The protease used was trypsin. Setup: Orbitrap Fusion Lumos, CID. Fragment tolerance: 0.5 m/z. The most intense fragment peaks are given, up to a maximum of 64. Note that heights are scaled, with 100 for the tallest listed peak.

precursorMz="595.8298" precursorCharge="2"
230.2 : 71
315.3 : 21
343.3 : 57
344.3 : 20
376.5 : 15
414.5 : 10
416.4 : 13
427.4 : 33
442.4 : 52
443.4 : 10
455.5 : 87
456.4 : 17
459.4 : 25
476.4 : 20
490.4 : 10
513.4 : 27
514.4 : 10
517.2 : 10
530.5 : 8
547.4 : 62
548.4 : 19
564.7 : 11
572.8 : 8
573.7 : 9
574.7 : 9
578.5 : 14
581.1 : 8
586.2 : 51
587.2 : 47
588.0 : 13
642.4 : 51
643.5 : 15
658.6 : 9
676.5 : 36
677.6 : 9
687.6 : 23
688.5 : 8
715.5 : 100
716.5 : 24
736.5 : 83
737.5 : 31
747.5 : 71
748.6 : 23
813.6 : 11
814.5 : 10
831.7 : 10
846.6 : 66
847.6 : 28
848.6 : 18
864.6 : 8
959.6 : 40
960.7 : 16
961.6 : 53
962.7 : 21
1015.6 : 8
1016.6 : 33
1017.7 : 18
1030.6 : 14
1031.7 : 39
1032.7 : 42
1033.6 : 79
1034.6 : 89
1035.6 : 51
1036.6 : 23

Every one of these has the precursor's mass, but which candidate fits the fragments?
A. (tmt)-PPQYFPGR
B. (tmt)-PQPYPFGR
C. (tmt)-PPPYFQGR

B, namely (tmt)-PQPYPFGR. Tally of matched b and y ions: 5 for A, 7 for B and 4 for C.

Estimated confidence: 0.99
Ion assignments: 476.4 is y4 | 736.5 is y6 | 864.6 is y7 | 455.5 is b2 | 715.5 is b4 | 959.6 is b6 | 1016.6 is b7 | 427.4 is a2 | 456.4 is b2 M+1 | 716.5 is b4 M+1 | 737.5 is y6 M+1 | 960.7 is b6 M+1 | 1017.7 is b7 M+1